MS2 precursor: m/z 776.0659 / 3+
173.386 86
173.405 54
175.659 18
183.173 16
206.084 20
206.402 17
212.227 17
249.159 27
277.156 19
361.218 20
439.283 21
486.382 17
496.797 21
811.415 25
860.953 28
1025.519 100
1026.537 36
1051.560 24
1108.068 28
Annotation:
m/z 1025.519: y19 2+
m/z 860.953: y16 2+
m/z 249.159: a2
m/z 811.415: y15 2+
m/z 1051.560: y10
m/z 277.156: b2
Match: IYSNQVEVGWVSSGGYSPLRK (0.60); alternatively something else (0.40)
Neutral mass: 2325.176 Da

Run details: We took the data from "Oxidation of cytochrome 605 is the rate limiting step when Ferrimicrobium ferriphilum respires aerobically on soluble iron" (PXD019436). The sample originates from Ferrimicrobium acidiphilum DSM 19497. The sample: run type: fraction series; strain: DSM 19497; material: cells; fraction: basic reverse phase fraction 04. Digestion was done with trypsin. The fragmentation method was HCD, and the measurements were made on Orbitrap Fusion.